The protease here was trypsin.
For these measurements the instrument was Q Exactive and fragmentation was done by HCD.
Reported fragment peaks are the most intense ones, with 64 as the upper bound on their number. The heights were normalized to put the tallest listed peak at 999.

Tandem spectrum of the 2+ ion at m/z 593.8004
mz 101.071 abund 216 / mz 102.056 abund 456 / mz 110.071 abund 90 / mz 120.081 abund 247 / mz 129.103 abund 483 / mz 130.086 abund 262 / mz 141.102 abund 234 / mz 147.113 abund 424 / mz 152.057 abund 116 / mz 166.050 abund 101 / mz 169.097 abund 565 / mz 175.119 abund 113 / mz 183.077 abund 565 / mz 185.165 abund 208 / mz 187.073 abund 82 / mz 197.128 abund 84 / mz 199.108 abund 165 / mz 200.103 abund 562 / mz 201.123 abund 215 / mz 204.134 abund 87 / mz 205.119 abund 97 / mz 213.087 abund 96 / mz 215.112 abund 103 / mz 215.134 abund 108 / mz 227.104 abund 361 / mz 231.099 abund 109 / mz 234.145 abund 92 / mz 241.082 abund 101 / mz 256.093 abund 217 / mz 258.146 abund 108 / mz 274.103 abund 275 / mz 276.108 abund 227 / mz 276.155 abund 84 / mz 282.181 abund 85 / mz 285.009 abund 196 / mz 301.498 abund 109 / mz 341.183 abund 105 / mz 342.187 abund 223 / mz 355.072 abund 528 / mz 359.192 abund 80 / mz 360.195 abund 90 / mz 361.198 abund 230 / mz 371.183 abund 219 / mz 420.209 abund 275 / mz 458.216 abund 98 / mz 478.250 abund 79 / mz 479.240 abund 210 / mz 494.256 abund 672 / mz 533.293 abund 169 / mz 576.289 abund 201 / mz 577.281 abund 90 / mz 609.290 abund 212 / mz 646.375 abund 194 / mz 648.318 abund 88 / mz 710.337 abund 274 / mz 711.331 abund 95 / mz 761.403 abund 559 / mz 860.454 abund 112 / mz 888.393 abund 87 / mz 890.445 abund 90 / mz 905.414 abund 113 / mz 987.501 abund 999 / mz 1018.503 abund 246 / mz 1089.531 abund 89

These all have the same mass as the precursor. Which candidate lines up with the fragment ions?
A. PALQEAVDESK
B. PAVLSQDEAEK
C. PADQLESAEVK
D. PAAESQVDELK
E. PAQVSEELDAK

A, i.e. PALQEAVDESK. Match counts for b and y ions: 9 for A, 5 for B, 5 for C, 4 for D and 5 for E.

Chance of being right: 99%
Peak identities: 101.071 is immonium Q, 102.056 is immonium E, 129.103 is y1-H2O, 130.086 is y1-NH3, 141.102 is a2, 147.113 is y1, 169.097 is b2, 234.145 is y2, 282.181 is b3, 577.281 is y5, 648.318 is y6, 888.393 is y8-NH3, 905.414 is y8, 1018.503 is y9, 1089.531 is y10